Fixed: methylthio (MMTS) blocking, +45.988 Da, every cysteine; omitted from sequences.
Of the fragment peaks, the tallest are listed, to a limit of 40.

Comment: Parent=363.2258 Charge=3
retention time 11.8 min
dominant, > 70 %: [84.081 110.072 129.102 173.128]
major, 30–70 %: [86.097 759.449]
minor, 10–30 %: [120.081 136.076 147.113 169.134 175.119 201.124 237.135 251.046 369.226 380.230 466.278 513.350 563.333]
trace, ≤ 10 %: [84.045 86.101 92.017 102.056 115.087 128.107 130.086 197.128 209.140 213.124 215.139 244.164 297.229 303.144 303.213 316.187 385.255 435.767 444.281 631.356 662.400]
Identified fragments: 84.081: immonium K-NH3 | 86.097: immonium L/I | 129.102: y1-H2O | 130.086: y1-NH3 | 136.076: immonium Y | 147.113: y1 | 173.128: a2 | 201.124: b2 | 244.164: y2 | 380.230: y6++ | 435.767: y7-NH3++ | 444.281: y7++ | 563.333: y4 | 662.400: y5 | 759.449: y6
Possible identities: {"SIKPVYRPK": "very strong"}
PTMs: none
Error: +0.6 ppm
Bond coverage: 6 of 8
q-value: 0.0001
Taxon: Diaphorina citri
Residues the ladder does not order: S1-I2, Y6-R7

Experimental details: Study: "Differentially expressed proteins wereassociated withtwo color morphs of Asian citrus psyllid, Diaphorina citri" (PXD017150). Species: Diaphorina citri. Enzymatic digestion was performed using trypsin. Analysis was carried out on Q Exactive.